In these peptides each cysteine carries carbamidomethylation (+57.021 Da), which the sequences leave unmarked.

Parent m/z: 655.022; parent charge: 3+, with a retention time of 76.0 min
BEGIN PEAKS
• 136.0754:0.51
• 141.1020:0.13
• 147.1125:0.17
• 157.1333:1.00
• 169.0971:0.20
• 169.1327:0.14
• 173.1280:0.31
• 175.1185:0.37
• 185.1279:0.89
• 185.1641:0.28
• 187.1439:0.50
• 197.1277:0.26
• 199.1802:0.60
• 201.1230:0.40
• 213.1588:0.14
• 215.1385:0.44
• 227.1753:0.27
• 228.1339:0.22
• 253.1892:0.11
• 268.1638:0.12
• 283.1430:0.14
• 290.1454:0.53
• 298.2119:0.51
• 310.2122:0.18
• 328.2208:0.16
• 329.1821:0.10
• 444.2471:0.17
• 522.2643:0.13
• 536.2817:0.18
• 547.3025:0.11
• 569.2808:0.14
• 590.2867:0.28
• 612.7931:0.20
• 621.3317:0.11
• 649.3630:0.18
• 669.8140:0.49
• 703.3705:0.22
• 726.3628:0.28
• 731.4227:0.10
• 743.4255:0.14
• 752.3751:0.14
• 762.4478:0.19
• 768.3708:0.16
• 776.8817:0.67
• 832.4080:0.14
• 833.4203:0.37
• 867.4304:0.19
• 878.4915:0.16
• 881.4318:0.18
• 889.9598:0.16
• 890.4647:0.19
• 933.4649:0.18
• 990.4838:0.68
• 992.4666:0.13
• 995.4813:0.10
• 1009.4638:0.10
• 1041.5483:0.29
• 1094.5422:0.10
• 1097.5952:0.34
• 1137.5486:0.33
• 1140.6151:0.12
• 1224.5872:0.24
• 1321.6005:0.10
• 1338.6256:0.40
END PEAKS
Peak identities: 175.1185 y1 +R, 290.1454 y2 +D, 590.2867 y5 +GKD, 703.3705 y6 +L, 832.4080 y7 +E, 933.4649 y8 +T, 990.4838 y9 +G, 1137.5486 y10 +F, 569.2808 y10^2+, 1224.5872 y11 +S, 612.7931 y11^2+, 1338.6256 y12 +N, 669.8140 y12^2+, 726.3628 y13^2+ +I, 776.8817 y14^2+ +T, 833.4203 y15^2+ +I, 889.9598 y16^2+ +I, 185.1279 b2 +AI, 298.2119 b3 +I, 1321.6005 y12-17, 768.3708 y14-17^2+, 157.1333 a2, 187.1439 internal IT-28, 197.1277 internal IT-18, 199.1802 internal II-28, 215.1385 internal IT, 227.1753 internal II, 228.1339 internal IN, 310.2122 internal IIT-18, 328.2208 internal IIT, 329.1821 internal TIN, 890.4647 y16^2+ isotope
What it could be: {"AIIITINSFGTELGKDDR": "confident"}
Modified residues: none; Elemental formula: C86H143N23O29; Calculated monoisotopic mass: 1962.0422 Da; Explained intensity: 66%; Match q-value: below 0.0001; Source protein: V-type proton ATPase subunit (100117789, A0A7M7G7C4); Position in protein: 217-234; Taxon: Nasonia vitripennis; Neutral mass: 1962.044 Da
Likely co-fragmented peptide: IVSTFIIPYTR [z=2] - 213.1588 b2, 536.2817 y4, 649.3630 y5, 762.4478 y6, 1097.5952 y9

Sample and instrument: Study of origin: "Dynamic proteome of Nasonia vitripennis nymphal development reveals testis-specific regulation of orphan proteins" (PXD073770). Sample from Nasonia vitripennis. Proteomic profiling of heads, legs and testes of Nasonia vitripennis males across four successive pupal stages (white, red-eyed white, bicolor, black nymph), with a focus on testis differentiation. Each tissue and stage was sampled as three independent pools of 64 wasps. The peptides result from digestion with trypsin. Acquisition instrument: Q Exactive HF.